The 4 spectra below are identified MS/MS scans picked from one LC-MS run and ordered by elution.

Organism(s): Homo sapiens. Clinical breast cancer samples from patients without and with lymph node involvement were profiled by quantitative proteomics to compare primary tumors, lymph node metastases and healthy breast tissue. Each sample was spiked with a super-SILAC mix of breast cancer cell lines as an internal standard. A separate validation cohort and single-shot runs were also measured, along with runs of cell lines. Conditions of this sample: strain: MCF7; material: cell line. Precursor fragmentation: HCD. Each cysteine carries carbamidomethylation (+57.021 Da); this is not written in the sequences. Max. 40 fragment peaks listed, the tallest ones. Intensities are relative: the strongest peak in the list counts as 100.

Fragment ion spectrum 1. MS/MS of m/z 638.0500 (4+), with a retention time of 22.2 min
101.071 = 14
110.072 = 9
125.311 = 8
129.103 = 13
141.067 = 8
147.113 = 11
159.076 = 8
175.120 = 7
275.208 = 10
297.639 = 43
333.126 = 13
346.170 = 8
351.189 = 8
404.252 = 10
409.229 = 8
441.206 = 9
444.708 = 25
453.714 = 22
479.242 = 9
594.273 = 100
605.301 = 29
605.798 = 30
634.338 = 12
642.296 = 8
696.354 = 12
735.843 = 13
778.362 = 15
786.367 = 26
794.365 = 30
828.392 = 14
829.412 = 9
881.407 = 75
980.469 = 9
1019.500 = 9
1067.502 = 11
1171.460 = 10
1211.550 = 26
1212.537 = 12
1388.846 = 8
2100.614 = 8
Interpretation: RGHQDPSQATGTTGSSVSCTEEKK picked at isotope +1, probability 0.90
Chemical formula: C100H166N34O42S; Cleavages seen: 17 of 23; Order not fixed by the main ion series: R1-H3, G11-T13, G14-S15, T20-E21
Fragment annotation: y_1 147.113, y_2 275.208, y_3 404.252, y_5 634.338, y_6 794.365, y_7 881.407, y_7(2+) 441.206, y_8 980.469, y_9 1067.502, y_11 1211.550, y_14(2+) 735.843, y_15(2+) 786.367, b_3 351.189, b_4 479.242, b_5 594.273, b_5(2+) 297.639, b_6(2+) 346.170, b_7 778.362, b_8(2+) 453.714, y_1-H2O 129.103, b_8-H2O(2+) 444.708, int. TG-H2O 141.067, int. TG 159.076, Q immonium 101.071, H immonium 110.072

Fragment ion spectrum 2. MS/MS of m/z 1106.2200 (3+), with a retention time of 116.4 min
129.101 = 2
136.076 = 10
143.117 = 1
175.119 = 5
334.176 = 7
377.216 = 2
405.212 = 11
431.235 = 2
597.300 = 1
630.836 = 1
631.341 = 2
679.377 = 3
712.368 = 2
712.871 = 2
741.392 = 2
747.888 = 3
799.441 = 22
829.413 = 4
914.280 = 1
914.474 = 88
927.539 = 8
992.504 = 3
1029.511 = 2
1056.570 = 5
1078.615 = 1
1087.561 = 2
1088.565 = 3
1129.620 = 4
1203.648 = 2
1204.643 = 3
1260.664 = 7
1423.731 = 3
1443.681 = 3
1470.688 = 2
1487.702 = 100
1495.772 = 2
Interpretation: (ac)-FDTMGLREDLLRGIYAYGFEKPSAIQQR, probability 0.90
Chemical formula: C149H230N40O44S; Cleavages seen: 11 of 27; Order not fixed by the main ion series: F1-R12, G13-I14, P22-I25
Fragment annotation: y_1 175.119, y_3 431.235, y_7 799.441, y_8 927.539, y_9 1056.570, y_10 1203.648, y_11 1260.664, y_11(2+) 630.836, y_12 1423.731, y_12(2+) 712.368, y_13(2+) 747.888, y_14(2+) 829.413, y_16(2+) 914.474, int. GIY 334.176, int. FEK 405.212, Y immonium 136.076, y_12(2+) M+1 712.871, y_10 M+1 1204.643

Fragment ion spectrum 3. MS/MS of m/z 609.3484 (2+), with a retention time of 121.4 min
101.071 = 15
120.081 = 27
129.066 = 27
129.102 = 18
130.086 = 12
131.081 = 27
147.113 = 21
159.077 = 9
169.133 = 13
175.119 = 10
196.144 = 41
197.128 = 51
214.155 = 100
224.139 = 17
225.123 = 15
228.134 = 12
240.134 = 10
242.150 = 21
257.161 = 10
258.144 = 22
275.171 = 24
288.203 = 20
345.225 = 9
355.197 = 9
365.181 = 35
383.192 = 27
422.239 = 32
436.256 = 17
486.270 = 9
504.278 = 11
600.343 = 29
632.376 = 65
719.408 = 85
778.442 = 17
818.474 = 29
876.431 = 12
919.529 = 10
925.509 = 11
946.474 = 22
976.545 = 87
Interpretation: QIGTVSPLFQK, probability 0.99
Chemical formula: C56H92N14O16; Cleavages seen: 8 of 10; Order not fixed by the main ion series: Q1-I2, P7-L8
Fragment annotation: y_1 147.113, y_2 275.171, y_3 422.239, y_5 632.376, y_6 719.408, y_7 818.474, y_8 919.529, y_9 976.545, b_2 242.150, y_1-H2O 129.102, y_1-NH3 130.086, y_2-H2O 257.161, y_2-NH3 258.144, b_2-H2O 224.139, b_2-NH3 225.123, b_4-NH3 383.192, b_8-H2O 778.442, b_9-H2O 925.509, a_1 101.071, a_2 214.155, p-H2O(2+) 600.343, int. GT-CO 131.081, int. GT 159.077, int. PLFQ 486.270, F immonium 120.081

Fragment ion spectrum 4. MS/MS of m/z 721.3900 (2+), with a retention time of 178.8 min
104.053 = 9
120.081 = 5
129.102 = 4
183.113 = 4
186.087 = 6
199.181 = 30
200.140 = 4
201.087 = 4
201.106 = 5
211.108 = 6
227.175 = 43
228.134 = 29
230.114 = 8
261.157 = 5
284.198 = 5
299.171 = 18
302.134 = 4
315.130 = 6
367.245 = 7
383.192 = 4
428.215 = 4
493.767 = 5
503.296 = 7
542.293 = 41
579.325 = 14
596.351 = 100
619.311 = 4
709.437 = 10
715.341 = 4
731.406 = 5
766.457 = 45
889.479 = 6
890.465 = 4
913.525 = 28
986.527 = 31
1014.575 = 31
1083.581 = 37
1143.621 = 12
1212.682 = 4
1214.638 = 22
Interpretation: LNAETFGIPLRPN, probability 0.99
Chemical formula: C65H104N18O19; Cleavages seen: 8 of 12; Order not fixed by the main ion series: L1-N2, P9-R11, P12-N13
Fragment annotation: y_2 230.114, y_5 596.351, y_6 709.437, y_7 766.457, y_8 913.525, y_9 1014.575, y_10 1143.621, b_2 228.134, b_3 299.171, b_4 428.215, b_11 1212.682, y_5-NH3 579.325, b_2-NH3 211.108, b_7-H2O 715.341, a_2 200.140, int. NA 186.087, int. AE 201.087, int. AET 302.134, int. NAE 315.130, int. PLR 367.245, F immonium 120.081